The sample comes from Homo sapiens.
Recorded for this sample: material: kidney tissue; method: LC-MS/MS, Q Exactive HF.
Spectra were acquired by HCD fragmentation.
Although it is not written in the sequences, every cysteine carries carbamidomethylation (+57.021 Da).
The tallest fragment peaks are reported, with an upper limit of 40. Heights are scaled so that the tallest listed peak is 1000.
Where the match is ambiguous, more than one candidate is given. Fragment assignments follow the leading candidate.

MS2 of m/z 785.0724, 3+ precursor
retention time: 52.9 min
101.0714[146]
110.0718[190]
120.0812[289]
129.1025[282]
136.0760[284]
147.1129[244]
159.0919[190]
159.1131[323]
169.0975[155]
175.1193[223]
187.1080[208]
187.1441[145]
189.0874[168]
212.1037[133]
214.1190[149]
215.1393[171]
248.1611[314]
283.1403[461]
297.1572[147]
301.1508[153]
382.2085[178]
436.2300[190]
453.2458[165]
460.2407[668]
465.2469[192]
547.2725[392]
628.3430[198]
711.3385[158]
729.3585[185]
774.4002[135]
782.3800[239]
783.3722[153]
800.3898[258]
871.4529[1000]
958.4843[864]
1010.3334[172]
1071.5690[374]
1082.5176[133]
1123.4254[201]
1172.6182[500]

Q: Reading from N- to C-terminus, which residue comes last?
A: It is lysine (K).

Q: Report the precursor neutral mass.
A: Computed: 2352.195 Da. Method: (m/z − 1.00728) × 3.

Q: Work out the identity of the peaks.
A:
* 871.4529 = y8
* 958.4843 = y9
* 460.2407 = y4
* 1172.6182 = y11
* 283.1403 = b3-H2O
* 547.2725 = y5
* 1071.5690 = y10
* 159.1131 = a2
* 248.1611 = y2
* 129.1025 = y1-H2O
* 800.3898 = b9
* 147.1129 = y1
* 782.3800 = b9-H2O
* 187.1080 = b2
* 436.2300 = y8++
* 729.3585 = b8
* 382.2085 = internal-PANV
* 215.1393 = internal-TL
* 711.3385 = b8-H2O
* 169.0975 = b2-H2O
* 301.1508 = b3
* 214.1190 = internal-VN
* 101.0714 = immonium Q
* 187.1441 = internal-TL-CO
* 774.4002 = y7
* 212.1037 = internal-PN
* 1082.5176 = b12

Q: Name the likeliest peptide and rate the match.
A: SVNSQGGVAPANVTLSPNLSPDTK [almost certain]

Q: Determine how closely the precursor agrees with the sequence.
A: We calculate m/z 785.0713, so the error is +1.4 ppm.

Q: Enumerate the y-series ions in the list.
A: y1, y2, y4, y5, y7, y8, y9, y10 and y11.

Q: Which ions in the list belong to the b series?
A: b2, b3, b8, b9 and b12.

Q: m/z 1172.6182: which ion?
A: The ion at m/z 1172.6182 is y11, corresponding to the last 11 residues (TLSPNLSPDTK), charge 1+.